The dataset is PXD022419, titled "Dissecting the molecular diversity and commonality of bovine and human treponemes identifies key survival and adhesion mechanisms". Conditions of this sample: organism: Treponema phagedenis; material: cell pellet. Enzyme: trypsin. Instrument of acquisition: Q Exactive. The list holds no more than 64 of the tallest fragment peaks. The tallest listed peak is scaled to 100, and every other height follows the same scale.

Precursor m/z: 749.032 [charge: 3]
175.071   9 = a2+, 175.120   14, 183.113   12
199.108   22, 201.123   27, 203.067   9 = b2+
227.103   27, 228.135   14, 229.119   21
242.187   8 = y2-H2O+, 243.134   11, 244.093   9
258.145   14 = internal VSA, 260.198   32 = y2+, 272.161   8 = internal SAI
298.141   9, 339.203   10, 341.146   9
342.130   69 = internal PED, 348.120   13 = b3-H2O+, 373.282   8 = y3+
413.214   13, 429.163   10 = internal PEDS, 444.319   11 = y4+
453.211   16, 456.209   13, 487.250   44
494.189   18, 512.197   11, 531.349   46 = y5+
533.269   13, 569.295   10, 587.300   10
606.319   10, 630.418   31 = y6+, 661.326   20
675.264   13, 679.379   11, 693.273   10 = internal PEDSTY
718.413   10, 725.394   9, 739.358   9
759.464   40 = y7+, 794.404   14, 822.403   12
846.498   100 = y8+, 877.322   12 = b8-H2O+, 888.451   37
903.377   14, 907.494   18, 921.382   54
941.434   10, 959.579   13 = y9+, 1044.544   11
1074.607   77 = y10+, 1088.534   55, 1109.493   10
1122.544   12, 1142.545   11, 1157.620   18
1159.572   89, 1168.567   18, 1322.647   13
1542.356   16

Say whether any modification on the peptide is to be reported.
No, there is none to report.

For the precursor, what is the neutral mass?
Neutral mass = 3 × (m/z − 1.00728) = 2244.074 Da.

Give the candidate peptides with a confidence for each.
DSYPEDSTYIDLSEVSAILK
Conf.: 0.99